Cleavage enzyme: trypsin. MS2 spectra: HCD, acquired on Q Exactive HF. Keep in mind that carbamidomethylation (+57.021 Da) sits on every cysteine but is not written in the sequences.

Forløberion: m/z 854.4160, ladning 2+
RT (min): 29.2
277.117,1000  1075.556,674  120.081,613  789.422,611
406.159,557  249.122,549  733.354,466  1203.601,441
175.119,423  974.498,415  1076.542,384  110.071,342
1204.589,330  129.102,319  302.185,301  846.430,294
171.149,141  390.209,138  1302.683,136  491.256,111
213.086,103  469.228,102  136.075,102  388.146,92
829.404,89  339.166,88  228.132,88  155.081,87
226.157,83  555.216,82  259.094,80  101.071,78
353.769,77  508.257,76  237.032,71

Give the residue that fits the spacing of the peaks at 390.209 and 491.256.
Gap: 101.047 | Match: threonine (T) | Residue mass: 101.048

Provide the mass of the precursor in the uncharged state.
Evaluating 2 × (m/z − 1.00728) gives 1706.817 Da.

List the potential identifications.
{"FEEVQTQLNQTSQR": 0.99}

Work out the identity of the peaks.
ion	m/z
Q immonium	101.071
F immonium	120.081
y1	175.119
VQ internal	228.132
a2	249.122
EE internal	259.094
b2	277.117
b3-H2O	388.146
y3	390.209
b3	406.159
y4	491.256
y6	733.354
y7-NH3	829.404
y7	846.430
y8	974.498
y9	1075.556
y10	1203.601
y11	1302.683

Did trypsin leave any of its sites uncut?
None.

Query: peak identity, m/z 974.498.
m/z 974.498 is due to y8, that is, the last 8 residues (QLNQTSQR), charge 1+.